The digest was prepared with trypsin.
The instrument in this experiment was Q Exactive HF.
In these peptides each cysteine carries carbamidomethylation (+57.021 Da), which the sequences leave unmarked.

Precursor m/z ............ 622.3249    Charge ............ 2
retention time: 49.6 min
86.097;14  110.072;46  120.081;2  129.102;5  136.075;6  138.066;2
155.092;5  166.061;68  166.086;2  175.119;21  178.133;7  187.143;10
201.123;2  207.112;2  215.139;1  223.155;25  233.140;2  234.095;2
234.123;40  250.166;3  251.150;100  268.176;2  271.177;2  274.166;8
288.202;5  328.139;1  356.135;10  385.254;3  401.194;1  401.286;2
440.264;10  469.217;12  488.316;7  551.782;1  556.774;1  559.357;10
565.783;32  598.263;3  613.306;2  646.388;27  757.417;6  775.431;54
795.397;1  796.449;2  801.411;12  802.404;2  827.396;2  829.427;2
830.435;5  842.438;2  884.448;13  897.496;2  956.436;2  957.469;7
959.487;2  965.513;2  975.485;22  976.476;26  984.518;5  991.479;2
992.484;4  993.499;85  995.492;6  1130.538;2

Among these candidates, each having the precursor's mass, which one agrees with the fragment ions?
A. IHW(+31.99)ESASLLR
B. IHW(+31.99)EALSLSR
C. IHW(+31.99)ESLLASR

It's A: IHW(+31.99)ESASLLR. The b and y ion matches total 13 for A, 9 for B and 10 for C.

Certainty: 0.90
Ion assignments: b2 at 251.150 | y8 at 993.499 | y7 at 775.431 | imm H at 110.072 | y9++ at 565.783 | y6 at 646.388 | y8-NH3 at 976.476 | a2 at 223.155 | y8-H2O at 975.485 | y1 at 175.119 | imm L/I at 86.097 | b3 at 469.217 | internal-HW(+31.99) at 356.135 | y5 at 559.357 | y4 at 488.316 | y7-H2O at 757.417 | y2 at 288.202 | b4 at 598.263 | y2-NH3 at 271.177 | b8 at 956.436 | y3 at 401.286 | internal-SL at 201.123 | b2-H2O at 233.140 | y9-H2O++ at 556.774 | internal-HW(+31.99)-CO at 328.139